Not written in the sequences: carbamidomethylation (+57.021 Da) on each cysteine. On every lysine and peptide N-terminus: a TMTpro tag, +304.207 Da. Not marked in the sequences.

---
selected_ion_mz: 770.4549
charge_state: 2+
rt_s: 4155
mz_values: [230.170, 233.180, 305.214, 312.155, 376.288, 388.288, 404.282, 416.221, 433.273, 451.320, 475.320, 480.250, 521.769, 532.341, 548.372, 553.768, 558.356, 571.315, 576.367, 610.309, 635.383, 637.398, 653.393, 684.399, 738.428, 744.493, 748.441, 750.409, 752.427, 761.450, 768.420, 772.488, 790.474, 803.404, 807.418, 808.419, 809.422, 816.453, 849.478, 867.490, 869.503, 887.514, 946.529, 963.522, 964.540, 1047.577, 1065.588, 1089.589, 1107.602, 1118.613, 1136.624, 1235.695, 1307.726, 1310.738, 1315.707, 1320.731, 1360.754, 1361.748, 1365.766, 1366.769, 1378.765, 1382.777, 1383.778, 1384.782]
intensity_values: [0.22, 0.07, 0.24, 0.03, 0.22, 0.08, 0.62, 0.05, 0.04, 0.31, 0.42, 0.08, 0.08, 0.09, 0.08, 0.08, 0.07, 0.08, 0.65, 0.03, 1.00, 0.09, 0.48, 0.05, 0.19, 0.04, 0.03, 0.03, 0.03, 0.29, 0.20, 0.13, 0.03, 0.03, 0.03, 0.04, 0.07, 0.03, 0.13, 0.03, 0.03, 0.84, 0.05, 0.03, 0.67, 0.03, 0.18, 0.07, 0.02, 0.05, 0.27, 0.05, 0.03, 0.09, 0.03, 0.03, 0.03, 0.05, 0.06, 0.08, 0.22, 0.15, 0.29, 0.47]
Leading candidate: VATPVDW[Oxidation]K
ID confidence: high
Mods: oxidation on W7; Monoisotopic mass: 1538.8954 Da; Mass error: -0.1 ppm; Matched intensity: 69%; Cleavages seen: 7 of 7; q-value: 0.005; From protein: Peroxiredoxin-6 (PRDX6, P30041); Taxon: Homo sapiens; Residues the ladder does not order: none
Ion assignments:
y1 451.320
y2 653.393
y3 768.420
y4 867.490
y5 964.540
y6 1065.588
y7 1136.624
b1 404.282
b2 475.320
b3 576.367
b5 772.488
b6 887.514
b7 1089.589
y2-H2O 635.383
y3-H2O 750.409
y4-H2O 849.478
y5-H2O 946.529
y6-H2O 1047.577
y7-H2O 1118.613
b3-H2O 558.356
b6-H2O 869.503
a1 376.288
a3 548.372
a5 744.493
precursor-H2O++ 761.450
int PVD 312.155
intact tag 305.214

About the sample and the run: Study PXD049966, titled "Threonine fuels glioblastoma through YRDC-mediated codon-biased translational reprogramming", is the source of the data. Sample from Homo sapiens. Sample details: strain: GSC456; material: glioblastoma stem cells; health: glioblastoma; fraction: 04. Protein cleavage by trypsin. Instrument and fragmentation method: Orbitrap Fusion Lumos, HCD.